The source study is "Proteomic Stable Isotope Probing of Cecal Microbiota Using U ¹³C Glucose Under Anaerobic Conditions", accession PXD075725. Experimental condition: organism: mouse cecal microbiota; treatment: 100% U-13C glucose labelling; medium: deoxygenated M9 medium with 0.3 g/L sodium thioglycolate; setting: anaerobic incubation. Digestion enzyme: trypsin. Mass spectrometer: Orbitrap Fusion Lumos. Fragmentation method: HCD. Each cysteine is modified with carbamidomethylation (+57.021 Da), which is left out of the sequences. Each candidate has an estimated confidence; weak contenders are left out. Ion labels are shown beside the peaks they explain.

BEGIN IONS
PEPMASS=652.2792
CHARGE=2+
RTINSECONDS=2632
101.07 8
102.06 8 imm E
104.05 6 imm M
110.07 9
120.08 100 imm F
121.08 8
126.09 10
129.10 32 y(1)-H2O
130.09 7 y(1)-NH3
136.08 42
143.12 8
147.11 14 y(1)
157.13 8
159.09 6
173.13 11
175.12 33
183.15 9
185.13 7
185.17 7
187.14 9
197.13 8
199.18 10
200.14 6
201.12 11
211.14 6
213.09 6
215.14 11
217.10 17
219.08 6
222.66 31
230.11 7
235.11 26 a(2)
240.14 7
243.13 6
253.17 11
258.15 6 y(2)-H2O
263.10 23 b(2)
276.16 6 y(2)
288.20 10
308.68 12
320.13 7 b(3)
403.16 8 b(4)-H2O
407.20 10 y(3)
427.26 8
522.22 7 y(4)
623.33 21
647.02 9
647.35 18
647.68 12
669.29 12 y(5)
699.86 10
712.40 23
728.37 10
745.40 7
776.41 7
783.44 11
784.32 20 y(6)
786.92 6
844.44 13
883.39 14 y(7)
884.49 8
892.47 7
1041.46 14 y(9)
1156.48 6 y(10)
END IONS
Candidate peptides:
1) FDGTVDFDMEK [99%]
Elemental formula: C57H82N12O21S; Monoisotopic mass: 1302.5438 Da; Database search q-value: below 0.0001; Order not fixed by the main ion series: none